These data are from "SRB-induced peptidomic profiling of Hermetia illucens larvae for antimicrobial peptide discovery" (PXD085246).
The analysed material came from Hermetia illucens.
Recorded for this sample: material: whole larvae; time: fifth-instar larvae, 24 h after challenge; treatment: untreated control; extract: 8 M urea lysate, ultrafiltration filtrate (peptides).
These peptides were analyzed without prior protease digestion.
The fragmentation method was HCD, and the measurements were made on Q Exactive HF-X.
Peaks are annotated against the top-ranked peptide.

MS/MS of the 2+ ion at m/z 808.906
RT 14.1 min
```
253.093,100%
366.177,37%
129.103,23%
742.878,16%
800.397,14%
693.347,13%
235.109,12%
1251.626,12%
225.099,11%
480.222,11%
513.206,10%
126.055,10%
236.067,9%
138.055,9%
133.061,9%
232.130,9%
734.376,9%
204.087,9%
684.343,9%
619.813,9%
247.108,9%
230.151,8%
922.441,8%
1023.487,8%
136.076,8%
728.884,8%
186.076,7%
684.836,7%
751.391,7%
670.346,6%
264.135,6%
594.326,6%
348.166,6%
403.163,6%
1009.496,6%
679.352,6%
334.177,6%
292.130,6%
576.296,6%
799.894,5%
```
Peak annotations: {"y1 +N": 133.061, "y2 +V": 232.130, "y5 +KSF": 594.326, "y9": 1009.496, "y11 +NK": 1251.626, "y13++ +HI": 751.391, "b2 +DH": 253.093, "b3 +I": 366.177, "b4 +N": 480.222, "b8": 922.441, "b9 +T": 1023.487, "b10++ +K": 576.296, "b11++ +S": 619.813, "b12++ +F": 693.347, "b13++ +V": 742.878, "b3-H2O": 348.166, "b12-H2O++": 684.343, "b12-NH3++": 684.836, "a2": 225.099, "parent-H2O++": 799.894, "parent-NH3++": 800.397, "int(TK)": 230.151, "int(SF)": 235.109, "int(SFV)": 334.177}
Hits: {"DHINKDAQTKSFVN": "almost certain, 99%"}
Modifications: none
Cleavages seen: 11 of 13
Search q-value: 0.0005
Observed mass: 1615.797 Da